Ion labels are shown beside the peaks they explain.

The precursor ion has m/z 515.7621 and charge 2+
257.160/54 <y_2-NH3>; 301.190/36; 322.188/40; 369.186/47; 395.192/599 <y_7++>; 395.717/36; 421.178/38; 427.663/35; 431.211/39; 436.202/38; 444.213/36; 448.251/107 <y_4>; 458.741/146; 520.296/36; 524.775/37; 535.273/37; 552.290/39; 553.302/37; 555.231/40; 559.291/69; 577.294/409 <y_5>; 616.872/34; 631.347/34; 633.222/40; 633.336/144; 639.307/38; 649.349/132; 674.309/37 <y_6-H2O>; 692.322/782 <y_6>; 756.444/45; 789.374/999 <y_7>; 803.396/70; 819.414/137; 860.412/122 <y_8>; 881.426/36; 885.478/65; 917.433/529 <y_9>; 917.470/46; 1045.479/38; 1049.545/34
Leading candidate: LGAPDESSVR
Posterior probability: 99%
Other contenders: nothing close
Mods: none
Elemental formula: C42H71N13O17
Intensity explained: 68%
Bonds covered: 6 of 9
Measured neutral mass: 1029.510 Da

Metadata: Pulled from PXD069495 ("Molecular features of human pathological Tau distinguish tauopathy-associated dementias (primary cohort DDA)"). This sample is of Homo sapiens origin. The sample: material: cerebral cortex; clinical group: chronic traumatic encephalopathy; extract: sarkosyl-insoluble fraction. Proteins were cut into peptides with trypsin. Instrument | timsTOF Pro.